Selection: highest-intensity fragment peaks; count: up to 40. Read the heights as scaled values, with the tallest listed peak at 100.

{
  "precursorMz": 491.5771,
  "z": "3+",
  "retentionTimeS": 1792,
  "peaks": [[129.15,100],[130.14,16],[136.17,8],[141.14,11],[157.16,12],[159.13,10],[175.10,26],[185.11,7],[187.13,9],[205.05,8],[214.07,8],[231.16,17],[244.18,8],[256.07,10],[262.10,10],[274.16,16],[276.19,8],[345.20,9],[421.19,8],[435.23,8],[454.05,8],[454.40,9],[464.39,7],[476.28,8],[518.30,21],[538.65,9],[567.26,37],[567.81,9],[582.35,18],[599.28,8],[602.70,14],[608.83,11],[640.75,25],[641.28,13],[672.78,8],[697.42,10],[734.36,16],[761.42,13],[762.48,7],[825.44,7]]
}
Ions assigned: 157.16: y1-H2O, 175.10: y1, 276.19: b2, 435.23: y3, 582.35: y4, 599.28: y10 2+, 672.78: y11 2+, 825.44: y6
ID: KFGTDVDKM[Oxidation]M[Oxidation]IR (0.99)
Chemical formula: C62H105N17O20S2 | Theoretical neutral mass: 1471.7163 Da | Explained intensity: 17% | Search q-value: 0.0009 | From protein: Tr-type G domain-containing protein (AB1Y20_000861, A0AB34K9V7) | Taxon: Prymnesium parvum | Order taken from the database: G3-V6, D7-K8, M10-I11

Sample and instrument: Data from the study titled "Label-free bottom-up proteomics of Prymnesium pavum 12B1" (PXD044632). The origin of the sample is Prymnesium parvum. The sample: strain: 12B1; material: lyophilized cell pellet; extract: tryptic peptides (urea/SDS lysate). The digest was prepared with trypsin. Instrument used: Orbitrap Fusion. Fragmentation used: HCD. Fragment m/z values are accurate only to about 0.5.